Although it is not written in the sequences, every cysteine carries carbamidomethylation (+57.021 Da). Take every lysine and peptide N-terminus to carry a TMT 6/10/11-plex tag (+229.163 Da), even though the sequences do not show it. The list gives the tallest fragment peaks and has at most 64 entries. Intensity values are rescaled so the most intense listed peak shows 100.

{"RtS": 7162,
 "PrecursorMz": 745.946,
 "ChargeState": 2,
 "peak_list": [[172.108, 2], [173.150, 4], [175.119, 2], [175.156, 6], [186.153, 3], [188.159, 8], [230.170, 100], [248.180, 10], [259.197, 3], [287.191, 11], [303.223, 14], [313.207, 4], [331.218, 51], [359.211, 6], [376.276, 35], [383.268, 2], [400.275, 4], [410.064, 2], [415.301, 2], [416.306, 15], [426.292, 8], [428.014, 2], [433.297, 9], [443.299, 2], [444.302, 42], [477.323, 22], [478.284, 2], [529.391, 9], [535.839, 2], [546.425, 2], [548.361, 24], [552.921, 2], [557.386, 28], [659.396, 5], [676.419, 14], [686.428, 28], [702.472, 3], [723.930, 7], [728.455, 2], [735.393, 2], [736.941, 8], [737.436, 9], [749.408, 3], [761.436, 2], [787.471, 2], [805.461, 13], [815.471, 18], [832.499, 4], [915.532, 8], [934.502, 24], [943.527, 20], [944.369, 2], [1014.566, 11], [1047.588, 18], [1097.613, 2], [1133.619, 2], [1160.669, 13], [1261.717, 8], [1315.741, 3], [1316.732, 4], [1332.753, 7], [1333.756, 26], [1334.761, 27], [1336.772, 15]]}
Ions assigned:
376.28: y1 +K
477.32: y2 +T
548.36: y3 +A
676.42: y4 +Q
805.46: y5 +E
934.50: y6 +E
1047.59: y7 +I
1160.67: y8 +I
331.22: b1 +T
444.30: b2 +I
557.39: b3 +I
686.43: b4 +E
815.47: b5 +E
943.53: b6 +Q
1014.57: b7 +A
659.40: y4-17
426.29: b2-18
1097.61: b8-18
303.22: a1
416.31: a2
529.39: a3
787.47: a5
915.53: a6
736.94: precursor-18(2+)
737.44: precursor-17(2+)
230.17: whole tag
Suggested sequence: TIIEEQATK - firm
PTMs: only the fixed ones | Theoretical neutral mass: 1489.8758 Da | Explained intensity: 72% | Cleavages seen: 8 of 8 | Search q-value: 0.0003 | Species: Homo sapiens

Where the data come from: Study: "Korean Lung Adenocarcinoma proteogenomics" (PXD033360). The sample was obtained from Homo sapiens. Conditions of this sample: material: lung tissue; clinical group: never-smoker lung adenocarcinoma without EGFR or ALK alteration; extract: tryptic peptides, high-pH reversed-phase fraction, global proteome; fraction: 11. Enzymatic digestion was performed using trypsin. Data were collected with HCD fragmentation on Q Exactive.